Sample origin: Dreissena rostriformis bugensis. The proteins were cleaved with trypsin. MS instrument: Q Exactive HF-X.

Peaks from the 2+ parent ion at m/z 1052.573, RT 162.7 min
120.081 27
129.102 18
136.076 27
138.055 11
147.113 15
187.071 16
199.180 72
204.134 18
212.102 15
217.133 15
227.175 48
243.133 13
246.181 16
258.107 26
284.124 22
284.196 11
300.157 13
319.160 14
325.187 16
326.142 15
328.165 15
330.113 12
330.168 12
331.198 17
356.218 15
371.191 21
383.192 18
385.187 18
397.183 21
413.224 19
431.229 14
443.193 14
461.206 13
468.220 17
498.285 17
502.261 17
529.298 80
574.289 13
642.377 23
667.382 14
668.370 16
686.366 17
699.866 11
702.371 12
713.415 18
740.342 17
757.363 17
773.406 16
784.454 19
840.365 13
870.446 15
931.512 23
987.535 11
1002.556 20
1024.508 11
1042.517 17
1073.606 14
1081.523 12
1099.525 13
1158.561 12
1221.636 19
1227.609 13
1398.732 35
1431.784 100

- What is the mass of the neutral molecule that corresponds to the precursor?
  From (m/z − 1.00728) × 2 we get 2103.131 Da.

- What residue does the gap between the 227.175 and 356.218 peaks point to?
  The spacing comes out at 129.043. That corresponds to glutamate (E), residue mass 129.043.

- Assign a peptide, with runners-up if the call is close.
  LLESMVPISFTLSAIGNPSK
Match confidence: almost certain, 99%

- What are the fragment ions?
  immonium F 120.081; y1-H2O 129.102; y1 147.113; a2 199.180; b2 227.175; int. LES 330.168; y3 331.198; b3 356.218; int. LESM 461.206; y5 502.261; b5 574.289; y7-H2O 668.370; y8 773.406; y10 987.535; y12 1221.636; y14 1431.784

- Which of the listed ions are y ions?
  y1, y3, y5, y8, y10, y12 and y14.

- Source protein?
  Uncharacterized protein (DPMN_079866, A0A9D4BIQ5, Dreissena polymorpha), residues 322 to 341.